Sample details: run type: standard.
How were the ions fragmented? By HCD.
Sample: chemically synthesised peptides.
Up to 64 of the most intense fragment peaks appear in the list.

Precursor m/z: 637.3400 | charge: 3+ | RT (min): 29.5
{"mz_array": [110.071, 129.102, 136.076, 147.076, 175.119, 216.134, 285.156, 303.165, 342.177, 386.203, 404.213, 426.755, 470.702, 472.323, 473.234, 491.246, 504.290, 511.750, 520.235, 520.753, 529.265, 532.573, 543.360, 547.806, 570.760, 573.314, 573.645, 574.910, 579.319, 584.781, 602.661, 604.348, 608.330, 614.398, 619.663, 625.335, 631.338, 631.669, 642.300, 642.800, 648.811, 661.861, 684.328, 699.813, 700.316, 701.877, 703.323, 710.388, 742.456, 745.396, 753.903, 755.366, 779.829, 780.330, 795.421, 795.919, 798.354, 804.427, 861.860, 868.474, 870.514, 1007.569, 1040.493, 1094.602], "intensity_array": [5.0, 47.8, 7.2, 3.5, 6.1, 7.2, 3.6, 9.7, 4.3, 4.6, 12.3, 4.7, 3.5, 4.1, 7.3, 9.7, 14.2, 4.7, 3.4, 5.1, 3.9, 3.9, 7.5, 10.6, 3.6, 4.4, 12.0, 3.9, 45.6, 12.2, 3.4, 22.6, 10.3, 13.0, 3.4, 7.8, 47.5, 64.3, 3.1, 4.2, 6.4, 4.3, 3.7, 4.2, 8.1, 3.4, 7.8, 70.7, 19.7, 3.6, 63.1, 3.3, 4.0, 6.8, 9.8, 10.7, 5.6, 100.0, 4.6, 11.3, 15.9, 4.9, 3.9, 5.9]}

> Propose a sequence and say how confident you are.
SSKTSPDISHQQAAALLR, probability 0.99

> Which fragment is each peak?
110.07 [imm(H)] | 147.08 [a2] | 175.12 [y1] | 216.13 [int. SK] | 285.16 [b3-H2O] | 303.17 [b3] | 342.18 [int. QAAA] | 386.20 [b4-H2O] | 404.21 [b4] | 472.32 [y4] | 473.23 [b5-H2O] | 491.25 [b5] | 504.29 [y9++] | 511.75 [b10-H2O++] | 520.75 [b10++] | 543.36 [y5] | 547.81 [y10++] | 579.32 [y16+++] | 584.78 [b11++] | 604.35 [y11++] | 608.33 [y17+++] | 614.40 [y6] | 631.34 [parent-H2O+++] | 631.67 [parent-NH3+++] | 648.81 [b12++] | 661.86 [y12++] | 684.33 [b13++] | 701.88 [y13-NH3++] | 703.32 [b7] | 710.39 [y13++] | 742.46 [y7] | 745.40 [y14-NH3++] | 753.90 [y14++] | 755.37 [b15++] | 795.42 [y15-H2O++] | 795.92 [y15-NH3++] | 804.43 [y15++] | 868.47 [y16++] | 870.51 [y8] | 1007.57 [y9] | 1040.49 [b10] | 1094.60 [y10]